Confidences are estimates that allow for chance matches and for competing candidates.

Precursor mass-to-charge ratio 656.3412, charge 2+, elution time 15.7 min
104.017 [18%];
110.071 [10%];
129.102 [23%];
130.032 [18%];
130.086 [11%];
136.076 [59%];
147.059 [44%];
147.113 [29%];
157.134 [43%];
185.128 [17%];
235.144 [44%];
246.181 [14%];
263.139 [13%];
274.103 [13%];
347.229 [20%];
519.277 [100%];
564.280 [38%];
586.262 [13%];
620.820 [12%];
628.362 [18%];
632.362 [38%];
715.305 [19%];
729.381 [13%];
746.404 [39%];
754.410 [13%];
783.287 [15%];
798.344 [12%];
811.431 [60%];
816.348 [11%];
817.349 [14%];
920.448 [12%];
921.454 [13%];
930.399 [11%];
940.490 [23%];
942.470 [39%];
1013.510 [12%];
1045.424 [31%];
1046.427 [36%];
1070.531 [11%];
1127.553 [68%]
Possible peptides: {"ALGGAMGGYTTGKK": "firm"}
Elemental formula: C56H94N16O18S
Theoretical neutral mass: 1310.6653 Da
Share of listed intensity explained: 42%
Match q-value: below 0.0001
Species: Cellulophaga lytica
Precursor neutral mass: 1310.668 Da
Order taken from the database: G8-K13
What each peak is:
104.017 [18%] ?;
110.071 [10%] ?;
129.102 [23%] y1-18;
130.032 [18%] ?;
130.086 [11%] y1-17;
136.076 [59%] immonium Y;
147.059 [44%] ?;
147.113 [29%] y1;
157.134 [43%] a2;
185.128 [17%] b2;
235.144 [44%] ?;
246.181 [14%] ?;
263.139 [13%] ?;
274.103 [13%] ?;
347.229 [20%] ?;
519.277 [100%] ?;
564.280 [38%] y12(2+);
586.262 [13%] ?;
620.820 [12%] y13(2+);
628.362 [18%] ?;
632.362 [38%] ?;
715.305 [19%] ?;
729.381 [13%] ?;
746.404 [39%] ?;
754.410 [13%] y7;
783.287 [15%] ?;
798.344 [12%] ?;
811.431 [60%] y8;
816.348 [11%] ?;
817.349 [14%] ?;
920.448 [12%] ?;
921.454 [13%] ?;
930.399 [11%] ?;
940.490 [23%] ?;
942.470 [39%] y9;
1013.510 [12%] y10;
1045.424 [31%] ?;
1046.427 [36%] ?;
1070.531 [11%] y11;
1127.553 [68%] y12

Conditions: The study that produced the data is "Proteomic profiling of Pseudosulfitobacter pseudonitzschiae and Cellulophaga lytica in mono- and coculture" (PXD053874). Organisms in this study: Cellulophaga lytica and Pseudosulfitobacter pseudonitzschiae. The sample: material: cells from agar colonies; medium: RMAR agar (1.2% agar). Proteolytic enzyme: trypsin. Mass spectrometer Orbitrap Exploris 480, fragmentation HCD.